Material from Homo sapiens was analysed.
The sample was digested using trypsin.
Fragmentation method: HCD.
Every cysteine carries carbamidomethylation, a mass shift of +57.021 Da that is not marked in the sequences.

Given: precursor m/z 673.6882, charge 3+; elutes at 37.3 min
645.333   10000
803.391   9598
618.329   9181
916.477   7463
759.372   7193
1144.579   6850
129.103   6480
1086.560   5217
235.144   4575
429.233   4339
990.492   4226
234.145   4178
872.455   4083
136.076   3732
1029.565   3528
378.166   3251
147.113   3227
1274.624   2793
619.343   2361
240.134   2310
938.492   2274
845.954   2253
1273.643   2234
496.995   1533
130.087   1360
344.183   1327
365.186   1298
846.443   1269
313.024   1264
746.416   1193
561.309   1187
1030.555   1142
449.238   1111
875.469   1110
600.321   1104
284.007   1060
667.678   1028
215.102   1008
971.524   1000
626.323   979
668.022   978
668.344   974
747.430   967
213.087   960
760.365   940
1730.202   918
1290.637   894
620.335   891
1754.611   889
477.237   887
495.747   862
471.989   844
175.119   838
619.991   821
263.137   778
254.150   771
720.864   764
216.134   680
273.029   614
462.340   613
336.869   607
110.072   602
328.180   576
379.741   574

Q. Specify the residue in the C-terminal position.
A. Lysine, K.

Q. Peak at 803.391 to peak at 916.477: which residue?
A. For a gap of 113.086, the match is leucine or isoleucine (L/I), with residue mass 113.084.

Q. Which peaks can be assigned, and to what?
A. 129.103 -> y1-H2O, 130.087 -> y1-NH3, 147.113 -> y1, 213.087 -> b2-H2O, 216.134 -> y2-H2O, 234.145 -> y2, 254.150 -> int GPV, 365.186 -> y3, 429.233 -> y8-H2O++, 495.747 -> y9++, 561.309 -> y5, 600.321 -> y6-H2O, 618.329 -> y6, 667.678 -> prec-H2O+++, 668.022 -> prec-NH3+++, 720.864 -> b13-H2O++, 746.416 -> y7, 803.391 -> b7, 875.469 -> y8, 916.477 -> b8, 938.492 -> y17++, 990.492 -> y9, 1029.565 -> b9, 1086.560 -> y10-NH3, 1144.579 -> b10, 1273.643 -> b11

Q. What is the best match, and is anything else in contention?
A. {"[Acetyl]-TSVTRSEIIDEKGPVMSK": 0.99}

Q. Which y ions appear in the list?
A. y1, y2, y3, y5, y6, y7, y8, y9 and y17.

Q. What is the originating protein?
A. Kinetochore-associated protein DSN1 homolog (DSN1, Q9H410), residues 2 to 19.

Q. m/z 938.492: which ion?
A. The peak at m/z 938.492 belongs to y17++, i.e. the last 17 residues (SVTRSEIIDEKGPVMSK), charge 2+.